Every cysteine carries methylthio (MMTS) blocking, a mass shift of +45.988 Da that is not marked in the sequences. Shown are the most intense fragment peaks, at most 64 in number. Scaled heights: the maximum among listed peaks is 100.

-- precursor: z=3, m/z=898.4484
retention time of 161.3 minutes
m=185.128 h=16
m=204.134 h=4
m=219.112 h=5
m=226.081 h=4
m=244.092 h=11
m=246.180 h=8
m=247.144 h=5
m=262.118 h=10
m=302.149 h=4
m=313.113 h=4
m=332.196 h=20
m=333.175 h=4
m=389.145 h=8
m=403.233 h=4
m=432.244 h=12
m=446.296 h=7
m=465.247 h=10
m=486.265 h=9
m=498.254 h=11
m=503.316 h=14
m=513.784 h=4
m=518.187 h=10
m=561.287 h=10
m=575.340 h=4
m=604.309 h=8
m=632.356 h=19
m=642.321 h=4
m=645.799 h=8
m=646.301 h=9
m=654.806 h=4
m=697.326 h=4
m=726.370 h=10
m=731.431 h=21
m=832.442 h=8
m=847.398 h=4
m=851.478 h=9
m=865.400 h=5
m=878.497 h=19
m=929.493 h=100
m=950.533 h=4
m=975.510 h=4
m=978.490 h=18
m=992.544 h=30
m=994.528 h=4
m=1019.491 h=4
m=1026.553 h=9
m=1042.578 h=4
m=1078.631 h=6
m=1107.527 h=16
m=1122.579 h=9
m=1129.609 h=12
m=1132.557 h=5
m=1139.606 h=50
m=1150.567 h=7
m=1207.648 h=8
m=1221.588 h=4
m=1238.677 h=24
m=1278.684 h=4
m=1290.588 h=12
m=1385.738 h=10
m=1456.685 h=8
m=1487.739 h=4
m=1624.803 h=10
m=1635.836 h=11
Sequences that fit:
1) KFEAQSSSIENSFVFNFVEGSLVK 90%
Modifications: none; Elemental formula: C123H185N29O39; Calculated mass: 2692.3384 Da; Precursor mass error: -5.6 ppm; Explained intensity: 47%; Bonds covered: 15 of 23; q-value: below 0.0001; Protein match: Midasin (MDN1, Q12019); Residues: 795-818
Interpreted peaks: 226.081: internal-EN-H2O, 244.092: internal-EN, 246.180: y2, 247.144: internal-FV, 262.118: internal-FN, 446.296: y4, 503.316: y5, 604.309: b5, 632.356: y6, 645.799: b12-H2O++, 646.301: b12-NH3++, 654.806: b12++, 731.431: y7, 847.398: b8-H2O, 865.400: b8, 878.497: y8, 975.510: y9-NH3, 978.490: b9, 992.544: y9, 1107.527: b10, 1122.579: y10-NH3, 1139.606: y10, 1221.588: b11, 1238.677: y11, 1290.588: b12-H2O, 1385.738: y12

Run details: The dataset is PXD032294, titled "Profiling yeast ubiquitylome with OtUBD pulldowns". Sample source (organism): Saccharomyces cerevisiae. Sample details: material: whole cell lysate, affinity pulldown eluate; medium: YPD; time: mid-exponential phase. The peptides result from digestion with trypsin. What were the spectra measured on? Q Exactive.